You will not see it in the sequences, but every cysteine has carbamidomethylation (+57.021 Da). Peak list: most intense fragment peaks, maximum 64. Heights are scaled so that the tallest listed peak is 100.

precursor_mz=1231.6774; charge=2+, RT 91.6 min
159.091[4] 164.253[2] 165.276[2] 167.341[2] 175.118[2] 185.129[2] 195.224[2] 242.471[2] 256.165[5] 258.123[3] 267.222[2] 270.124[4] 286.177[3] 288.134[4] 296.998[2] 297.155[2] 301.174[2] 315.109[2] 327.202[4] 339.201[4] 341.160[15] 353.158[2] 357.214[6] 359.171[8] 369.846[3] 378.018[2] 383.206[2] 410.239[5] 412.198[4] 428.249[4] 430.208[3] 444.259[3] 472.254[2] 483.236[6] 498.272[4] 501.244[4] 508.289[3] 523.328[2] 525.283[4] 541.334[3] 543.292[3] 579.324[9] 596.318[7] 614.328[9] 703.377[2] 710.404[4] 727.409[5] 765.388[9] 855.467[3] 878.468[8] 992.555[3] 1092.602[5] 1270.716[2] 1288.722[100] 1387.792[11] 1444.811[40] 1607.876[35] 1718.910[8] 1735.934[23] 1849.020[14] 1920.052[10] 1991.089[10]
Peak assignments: {"immonium W": 159.091, "y(1)": 175.118, "int AI": 185.129, "int AIA": 256.165, "b(2)-H2O": 270.124, "int TAI": 286.177, "b(2)": 288.134, "int AIAA": 327.202, "b(3)-H2O": 341.160, "int TAIA": 357.214, "b(3)": 359.171, "a(4)": 444.259, "b(4)": 472.254, "y(4)": 508.289, "b(5)-H2O": 525.283, "b(5)": 543.292, "y(5)": 579.324, "b(6)-H2O": 596.318, "b(6)": 614.328, "b(7)": 727.409, "y(7)": 765.388, "b(8)": 855.467, "y(8)": 878.468, "y(10)": 1092.602, "y(12)-H2O": 1270.716, "y(12)": 1288.722, "y(13)": 1387.792, "y(14)": 1444.811, "y(15)": 1607.876, "y(16)-NH3": 1718.910, "y(16)": 1735.934, "y(17)": 1849.020, "y(18)": 1920.052, "y(19)": 1991.089}
Assignment: WTAIAALQYGVPVTLIGEAVFSR
Confidence: confident, 99%
Could also be: nothing close
Modifications: none
Theoretical neutral mass: 2461.3369 Da
Precursor mass error: +1.3 ppm
Explained intensity: 83%
Bond coverage: 16 of 22
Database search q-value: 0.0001
Taxon: Drosophila melanogaster
Precursor neutral mass: 2461.340 Da
Order not shown by the fragments: W1-T2, P12-V13, T14-L15, G17-E18, V20-S22

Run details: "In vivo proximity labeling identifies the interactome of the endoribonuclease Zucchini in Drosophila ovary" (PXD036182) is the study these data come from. The sample was prepared from Drosophila melanogaster. TurboID proximity labeling in Drosophila ovaries was used to map the proximal proteome of the piRNA biogenesis endoribonuclease Zucchini (Zuc). Biotinylated peptides from ovaries expressing Zuc-TurboID were compared with a control TurboID construct, here a nuclear export signal (NES) TurboID. Ovaries lysed in SDS, acetone precipitated, urea denatured, reduced, alkylated, trypsin digested; biotinylated peptides enriched on streptavidin beads and eluted with acetonitrile/TFA; label-free LC-MS/MS on Orbitrap Eclipse. Experimental condition: material: ovary; genotype: transgenic Zucchini-TurboID; treatment: bait: Zucchini-TurboID; extract: streptavidin-enriched biotinylated peptides. Enzymatic digestion was performed using trypsin. The instrument in this experiment was Orbitrap Eclipse; ions were fragmented by HCD.